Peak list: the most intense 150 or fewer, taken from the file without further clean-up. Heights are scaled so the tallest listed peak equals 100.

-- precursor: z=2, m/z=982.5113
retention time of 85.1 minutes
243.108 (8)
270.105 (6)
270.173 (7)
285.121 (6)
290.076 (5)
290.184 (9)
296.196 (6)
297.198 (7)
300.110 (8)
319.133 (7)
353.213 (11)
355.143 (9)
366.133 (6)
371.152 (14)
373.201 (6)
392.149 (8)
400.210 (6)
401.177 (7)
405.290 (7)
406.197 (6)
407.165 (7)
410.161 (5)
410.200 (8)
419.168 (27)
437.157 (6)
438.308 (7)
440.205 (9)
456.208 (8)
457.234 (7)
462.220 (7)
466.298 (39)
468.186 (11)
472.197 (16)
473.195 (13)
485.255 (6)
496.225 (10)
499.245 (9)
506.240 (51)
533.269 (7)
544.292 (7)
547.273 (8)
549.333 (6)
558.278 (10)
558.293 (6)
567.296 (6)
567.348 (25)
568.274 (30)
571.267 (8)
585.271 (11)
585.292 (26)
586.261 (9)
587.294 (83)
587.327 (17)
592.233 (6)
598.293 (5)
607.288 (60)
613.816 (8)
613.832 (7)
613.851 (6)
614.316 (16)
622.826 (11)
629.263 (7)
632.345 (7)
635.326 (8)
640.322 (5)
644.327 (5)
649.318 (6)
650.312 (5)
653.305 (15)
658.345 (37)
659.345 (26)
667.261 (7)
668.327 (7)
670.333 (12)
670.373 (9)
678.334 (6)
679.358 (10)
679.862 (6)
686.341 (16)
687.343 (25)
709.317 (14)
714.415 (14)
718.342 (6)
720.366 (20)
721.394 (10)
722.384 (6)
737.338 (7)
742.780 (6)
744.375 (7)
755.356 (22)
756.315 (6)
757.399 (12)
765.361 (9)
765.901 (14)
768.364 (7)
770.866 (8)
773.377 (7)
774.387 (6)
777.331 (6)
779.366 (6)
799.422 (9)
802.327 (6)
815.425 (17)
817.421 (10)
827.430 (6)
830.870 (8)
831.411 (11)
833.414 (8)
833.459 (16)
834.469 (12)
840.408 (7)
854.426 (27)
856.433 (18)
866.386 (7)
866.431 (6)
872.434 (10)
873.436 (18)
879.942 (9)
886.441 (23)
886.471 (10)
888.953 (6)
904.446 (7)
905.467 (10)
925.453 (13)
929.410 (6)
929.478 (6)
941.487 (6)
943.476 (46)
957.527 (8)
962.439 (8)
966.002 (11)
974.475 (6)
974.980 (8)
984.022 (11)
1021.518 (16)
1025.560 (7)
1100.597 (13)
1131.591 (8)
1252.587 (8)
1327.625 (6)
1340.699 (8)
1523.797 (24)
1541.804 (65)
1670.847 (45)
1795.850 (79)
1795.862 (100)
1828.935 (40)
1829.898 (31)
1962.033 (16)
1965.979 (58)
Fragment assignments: 1541.804 (b16-H2O) | 607.288 (y6) | 506.240 (y5) | 943.476 (b10) | 1670.847 (b17-H2O) | 1828.935 (b19-H2O) | 658.345 (a7) | 1829.898 (b19-NH3) | 568.274 (b6-NH3) | 854.426 (b9-H2O) | 585.292 (b6) | 659.345 (a7 isotope) | 755.356 (b8-H2O) | 720.366 (y7) | 686.341 (b7) | 833.459 (y8) | 1021.518 (y10) | 925.453 (b10-H2O) | 834.469 (y8 isotope) | 872.434 (b9) | 1340.699 (b14-NH3) | 668.327 (b7-H2O) | 773.377 (b8) | 400.210 (b4) | 774.387 (b8 isotope)
Ranking:
1) SALQNATSVASTLLTTESAV [90%]
Chemical formula: C82H142N22O33 | Calculated mass: 1963.0110 Da | Bonds covered: 10 of 19 | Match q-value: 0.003 | Precursor neutral mass: 1963.008 Da | Cleavage: one end was not made by the enzyme | Stretches of unproven order: S1-Q4, N5-A6, S11-T12, T16-V20

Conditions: Digested with trypsin.